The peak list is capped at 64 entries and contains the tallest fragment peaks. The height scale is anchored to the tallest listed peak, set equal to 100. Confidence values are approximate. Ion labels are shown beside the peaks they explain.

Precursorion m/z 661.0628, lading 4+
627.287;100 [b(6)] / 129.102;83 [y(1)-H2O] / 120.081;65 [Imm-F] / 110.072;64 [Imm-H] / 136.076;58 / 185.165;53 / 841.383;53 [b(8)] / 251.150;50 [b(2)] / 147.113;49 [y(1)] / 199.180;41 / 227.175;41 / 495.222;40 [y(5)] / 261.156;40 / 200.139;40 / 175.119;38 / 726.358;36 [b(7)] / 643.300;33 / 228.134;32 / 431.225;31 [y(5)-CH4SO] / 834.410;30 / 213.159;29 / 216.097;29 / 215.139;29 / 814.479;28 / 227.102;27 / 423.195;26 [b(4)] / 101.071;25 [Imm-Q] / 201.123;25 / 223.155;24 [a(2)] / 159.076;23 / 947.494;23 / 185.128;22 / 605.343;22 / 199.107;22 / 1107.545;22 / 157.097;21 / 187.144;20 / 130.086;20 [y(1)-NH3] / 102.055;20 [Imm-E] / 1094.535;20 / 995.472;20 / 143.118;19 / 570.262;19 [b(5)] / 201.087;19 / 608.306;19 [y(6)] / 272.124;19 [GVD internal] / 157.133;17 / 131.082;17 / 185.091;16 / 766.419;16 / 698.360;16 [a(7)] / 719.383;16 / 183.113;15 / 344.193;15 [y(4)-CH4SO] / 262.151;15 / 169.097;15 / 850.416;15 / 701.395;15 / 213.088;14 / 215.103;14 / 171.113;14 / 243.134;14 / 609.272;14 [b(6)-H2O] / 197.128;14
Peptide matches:
1) HLGDFGVDPESASHTQINQLSGGM(ox)K (prob. 0.90)
Mods: oxidation on M24
Calculated mass: 2640.2238 Da
Mass error: -0.7 ppm
Bonds covered: 9 of 24
Precursor neutral mass: 2640.222 Da

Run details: Sample origin: Prorocentrum donghaiense. Experimental condition: material: cells (field phytoplankton); setting: coastal sea, dinoflagellate bloom area; extract: tryptic peptides, high-pH reversed-phase fraction. Proteolytic enzyme: trypsin. Fragmentation: HCD; instrument: Q Exactive HF.